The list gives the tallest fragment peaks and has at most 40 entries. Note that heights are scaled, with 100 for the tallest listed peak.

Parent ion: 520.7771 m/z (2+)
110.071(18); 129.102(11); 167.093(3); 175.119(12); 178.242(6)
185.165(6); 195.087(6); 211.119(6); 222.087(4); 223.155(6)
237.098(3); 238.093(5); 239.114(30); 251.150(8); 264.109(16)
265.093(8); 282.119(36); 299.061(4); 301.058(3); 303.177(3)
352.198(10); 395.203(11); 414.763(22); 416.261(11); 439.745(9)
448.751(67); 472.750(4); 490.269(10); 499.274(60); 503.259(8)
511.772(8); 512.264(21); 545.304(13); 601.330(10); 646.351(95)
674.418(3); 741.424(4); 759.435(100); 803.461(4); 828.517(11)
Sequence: [Gln->pyro-Glu]-QRVEELQR
Posterior probability: 0.55
Runners-up: MHRAELQR (0.35)
Different peptides fit this precursor.
Measured neutral mass: 1039.540 Da
Peak assignments, assuming the first: 175.119 y1, 303.177 y2, 416.261 y3, 545.304 y4, 511.772 prec-H2O++, 512.264 prec-NH3++

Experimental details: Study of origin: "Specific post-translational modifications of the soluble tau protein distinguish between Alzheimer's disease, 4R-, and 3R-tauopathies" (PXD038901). Organism: Homo sapiens. Sample conditions: material: post mortem brain cortex. Digestion enzyme: trypsin. Recorded with HCD fragmentation (instrument: Orbitrap Fusion Lumos).